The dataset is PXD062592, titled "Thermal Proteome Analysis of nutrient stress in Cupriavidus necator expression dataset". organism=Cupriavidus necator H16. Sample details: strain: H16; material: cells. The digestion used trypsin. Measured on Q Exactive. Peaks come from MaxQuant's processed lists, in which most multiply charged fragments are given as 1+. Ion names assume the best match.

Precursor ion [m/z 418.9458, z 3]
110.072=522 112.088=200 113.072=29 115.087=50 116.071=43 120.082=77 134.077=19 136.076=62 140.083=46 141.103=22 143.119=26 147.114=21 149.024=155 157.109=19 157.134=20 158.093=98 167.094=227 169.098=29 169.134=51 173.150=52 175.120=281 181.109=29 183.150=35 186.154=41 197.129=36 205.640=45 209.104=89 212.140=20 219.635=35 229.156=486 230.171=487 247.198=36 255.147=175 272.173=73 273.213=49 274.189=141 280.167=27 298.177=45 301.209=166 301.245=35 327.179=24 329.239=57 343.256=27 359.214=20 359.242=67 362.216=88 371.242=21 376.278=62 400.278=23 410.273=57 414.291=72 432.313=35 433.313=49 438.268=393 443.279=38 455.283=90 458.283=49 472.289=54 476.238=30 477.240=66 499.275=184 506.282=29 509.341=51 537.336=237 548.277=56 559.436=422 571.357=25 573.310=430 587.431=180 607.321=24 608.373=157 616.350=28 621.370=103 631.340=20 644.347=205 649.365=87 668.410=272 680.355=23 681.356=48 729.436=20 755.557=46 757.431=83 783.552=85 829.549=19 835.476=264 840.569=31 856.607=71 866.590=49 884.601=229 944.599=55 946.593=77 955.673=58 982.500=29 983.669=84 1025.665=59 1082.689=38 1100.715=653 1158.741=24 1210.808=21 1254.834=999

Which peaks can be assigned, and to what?
y1 +R	175.120
y2 +P	272.173
y3 +V	371.242
y4 +T	472.289
y5 +V	571.357
y6 +P	668.410
b1 +(tmt)-K(tmt)	587.431
b3 +PV	783.552
b4 +T	884.601
b5 +V	983.669
y1-H2O	157.109
y1-NH3	158.093
y2-NH3	255.147
b4-H2O	866.590
a1	559.436
a3	755.557
a4	856.607
a5	955.673
precursor	1254.834
Imm-R-NH3	112.088
whole tag	230.171

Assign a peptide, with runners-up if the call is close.
(tmt)-K(tmt)PVTVPR (highly likely, 90%)

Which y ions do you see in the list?
y1, y2, y3, y4, y5 and y6.